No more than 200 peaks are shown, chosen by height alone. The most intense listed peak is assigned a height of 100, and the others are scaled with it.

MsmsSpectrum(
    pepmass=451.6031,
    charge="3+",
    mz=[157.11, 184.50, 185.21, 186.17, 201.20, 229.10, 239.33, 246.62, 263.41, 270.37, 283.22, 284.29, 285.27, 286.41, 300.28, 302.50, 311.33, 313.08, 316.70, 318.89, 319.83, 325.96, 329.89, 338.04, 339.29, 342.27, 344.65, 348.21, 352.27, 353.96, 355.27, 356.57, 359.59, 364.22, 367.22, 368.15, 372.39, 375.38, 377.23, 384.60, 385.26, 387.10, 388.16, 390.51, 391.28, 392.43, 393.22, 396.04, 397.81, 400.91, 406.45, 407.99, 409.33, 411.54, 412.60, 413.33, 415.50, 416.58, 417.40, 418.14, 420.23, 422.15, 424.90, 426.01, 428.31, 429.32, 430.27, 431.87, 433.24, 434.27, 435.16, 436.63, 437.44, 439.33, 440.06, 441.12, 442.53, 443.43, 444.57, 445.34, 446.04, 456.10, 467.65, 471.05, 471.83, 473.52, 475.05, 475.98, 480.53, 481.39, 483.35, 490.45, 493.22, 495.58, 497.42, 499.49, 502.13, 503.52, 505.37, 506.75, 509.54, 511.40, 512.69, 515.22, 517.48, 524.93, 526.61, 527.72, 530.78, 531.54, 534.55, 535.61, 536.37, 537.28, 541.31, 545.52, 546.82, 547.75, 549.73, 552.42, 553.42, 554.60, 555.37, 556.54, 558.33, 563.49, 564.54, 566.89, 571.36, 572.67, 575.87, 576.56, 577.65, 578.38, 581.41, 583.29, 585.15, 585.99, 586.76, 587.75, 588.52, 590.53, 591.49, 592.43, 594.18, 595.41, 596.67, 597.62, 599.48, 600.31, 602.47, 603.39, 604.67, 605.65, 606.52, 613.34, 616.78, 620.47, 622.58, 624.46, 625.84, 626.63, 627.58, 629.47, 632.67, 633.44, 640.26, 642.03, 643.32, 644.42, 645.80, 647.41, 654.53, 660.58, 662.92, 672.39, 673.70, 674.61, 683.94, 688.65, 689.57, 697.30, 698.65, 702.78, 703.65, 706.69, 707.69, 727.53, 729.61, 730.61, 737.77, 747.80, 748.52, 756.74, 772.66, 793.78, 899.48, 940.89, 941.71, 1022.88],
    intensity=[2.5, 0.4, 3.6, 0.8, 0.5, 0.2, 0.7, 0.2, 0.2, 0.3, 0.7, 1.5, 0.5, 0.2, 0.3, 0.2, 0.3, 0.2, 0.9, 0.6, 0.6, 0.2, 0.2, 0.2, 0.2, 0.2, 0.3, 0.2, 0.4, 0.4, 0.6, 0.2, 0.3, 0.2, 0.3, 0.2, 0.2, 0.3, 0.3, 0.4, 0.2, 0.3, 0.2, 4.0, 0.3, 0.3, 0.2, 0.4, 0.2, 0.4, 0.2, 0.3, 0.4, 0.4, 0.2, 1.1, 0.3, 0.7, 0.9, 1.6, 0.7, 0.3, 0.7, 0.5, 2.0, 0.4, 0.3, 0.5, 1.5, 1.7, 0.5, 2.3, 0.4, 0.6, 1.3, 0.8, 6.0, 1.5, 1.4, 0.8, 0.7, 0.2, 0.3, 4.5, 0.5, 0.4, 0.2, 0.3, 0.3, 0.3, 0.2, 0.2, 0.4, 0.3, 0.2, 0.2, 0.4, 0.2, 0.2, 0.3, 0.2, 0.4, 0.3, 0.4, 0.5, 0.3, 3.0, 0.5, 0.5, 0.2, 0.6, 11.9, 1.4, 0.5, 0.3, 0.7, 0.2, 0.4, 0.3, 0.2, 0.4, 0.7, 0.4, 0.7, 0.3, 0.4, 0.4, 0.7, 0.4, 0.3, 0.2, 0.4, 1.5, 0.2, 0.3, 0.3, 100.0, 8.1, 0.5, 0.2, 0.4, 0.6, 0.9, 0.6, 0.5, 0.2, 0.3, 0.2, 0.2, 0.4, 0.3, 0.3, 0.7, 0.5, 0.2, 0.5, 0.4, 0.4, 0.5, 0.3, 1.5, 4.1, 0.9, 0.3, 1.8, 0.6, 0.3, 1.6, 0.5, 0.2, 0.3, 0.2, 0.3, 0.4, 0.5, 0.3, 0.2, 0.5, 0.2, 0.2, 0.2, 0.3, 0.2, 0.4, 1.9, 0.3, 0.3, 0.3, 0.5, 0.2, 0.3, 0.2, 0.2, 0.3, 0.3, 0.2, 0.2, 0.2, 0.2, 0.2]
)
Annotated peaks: y8++ (471.05) | y10++ +VE (585.15) | y10+++ (390.51) | y11+++ +L (428.31) | b2 +AL (185.21) | a2 (157.11) | y9++ or b10++ (535.61)
Proposed sequence: ALVEFSPVLLHK, 0.90
PTMs: none
Formula: C65H105N15O16
Theoretical neutral mass: 1351.7864 Da
Backbone bonds with an ion: 3 of 11
Precursor neutral mass: 1351.787 Da

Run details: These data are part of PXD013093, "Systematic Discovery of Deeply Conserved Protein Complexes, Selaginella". Source species: Selaginella moellendorffii. Sample conditions: run type: fraction series; material: green tissue; extract: native protein extract, size exclusion chromatography; fraction: SEC fraction 20. Digestion enzyme: trypsin. For these measurements the instrument was Orbitrap Fusion Lumos. MS2 resolution: low (0.5 m/z tolerance).